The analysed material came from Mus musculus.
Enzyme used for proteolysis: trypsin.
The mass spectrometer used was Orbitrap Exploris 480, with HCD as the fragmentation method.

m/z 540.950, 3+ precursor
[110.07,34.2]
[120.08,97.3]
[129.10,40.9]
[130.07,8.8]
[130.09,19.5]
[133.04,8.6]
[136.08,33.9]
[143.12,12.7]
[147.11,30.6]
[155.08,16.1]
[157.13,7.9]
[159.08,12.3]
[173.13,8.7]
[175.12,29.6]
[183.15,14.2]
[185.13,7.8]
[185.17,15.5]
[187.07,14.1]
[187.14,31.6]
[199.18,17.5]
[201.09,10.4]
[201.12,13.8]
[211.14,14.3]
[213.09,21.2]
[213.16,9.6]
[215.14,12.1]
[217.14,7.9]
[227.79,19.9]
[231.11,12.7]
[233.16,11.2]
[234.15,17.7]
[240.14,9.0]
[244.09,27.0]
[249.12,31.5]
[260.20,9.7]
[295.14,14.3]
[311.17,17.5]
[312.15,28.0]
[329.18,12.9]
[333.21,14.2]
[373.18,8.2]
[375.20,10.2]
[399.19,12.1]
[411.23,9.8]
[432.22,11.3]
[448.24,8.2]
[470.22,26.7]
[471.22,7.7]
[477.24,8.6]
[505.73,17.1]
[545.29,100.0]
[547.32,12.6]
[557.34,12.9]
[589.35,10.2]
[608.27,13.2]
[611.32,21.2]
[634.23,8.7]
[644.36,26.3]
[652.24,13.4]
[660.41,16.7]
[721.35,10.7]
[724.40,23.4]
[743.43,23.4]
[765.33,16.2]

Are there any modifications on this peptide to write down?
Yes, modified as follows: carbamidomethylation on C1.

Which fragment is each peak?
immonium F	120.08
y1-H2O	129.10
y1-NH3	130.09
a1	133.04
y1	147.11
y2	234.15
internal-VPD	312.15
y3	333.21
internal-PDVS	399.19
internal-VVPD	411.23
y4	448.24
y5	545.29
b6-H2O	634.23
y6	644.36
b6	652.24
y7	743.43
b7	765.33

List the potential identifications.
C(cam)DFTGALIVVPDVSK [confident, 99%]

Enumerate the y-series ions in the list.
y1, y2, y3, y4, y5, y6 and y7.

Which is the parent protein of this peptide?
DNA replication licensing factor MCM6 (Mcm6, P97311), residues 242 to 256.

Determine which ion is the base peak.
The peak at m/z 545.29 belongs to y5, i.e. the last 5 residues (PDVSK), charge 1+.

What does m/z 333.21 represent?
The peak at m/z 333.21 is assigned to y3, which represents the last 3 residues (VSK), charge 1+.